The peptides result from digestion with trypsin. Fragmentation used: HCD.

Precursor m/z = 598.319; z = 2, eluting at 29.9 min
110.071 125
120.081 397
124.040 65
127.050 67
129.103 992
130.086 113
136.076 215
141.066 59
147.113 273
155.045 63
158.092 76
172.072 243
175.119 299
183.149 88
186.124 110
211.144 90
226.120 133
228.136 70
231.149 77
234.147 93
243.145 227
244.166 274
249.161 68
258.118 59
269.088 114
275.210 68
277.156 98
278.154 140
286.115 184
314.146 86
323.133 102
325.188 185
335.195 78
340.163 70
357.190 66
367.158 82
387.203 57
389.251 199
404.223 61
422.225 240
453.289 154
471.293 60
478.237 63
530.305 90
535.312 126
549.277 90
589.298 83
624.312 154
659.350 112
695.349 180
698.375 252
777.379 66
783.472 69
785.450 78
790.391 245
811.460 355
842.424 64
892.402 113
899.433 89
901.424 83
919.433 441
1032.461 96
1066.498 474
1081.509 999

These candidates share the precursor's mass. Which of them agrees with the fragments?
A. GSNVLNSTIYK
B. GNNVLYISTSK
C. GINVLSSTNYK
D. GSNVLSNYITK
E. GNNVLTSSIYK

Option: B; peptide: GNNVLYISTSK.

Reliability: 0.99
Annotated peaks: 147.113 y1+ +K; 234.147 y2+ +S; 335.195 y3+ +T; 422.225 y4+ +S; 535.312 y5+ +I; 698.375 y6+ +Y; 811.460 y7+ +L; 172.072 b2+ +GN; 286.115 b3+ +N; 129.103 y1-H2O+; 130.086 y1-NH3+; 155.045 b2-NH3+; 269.088 b3-NH3+; 258.118 a3+; 136.076 Imm-Y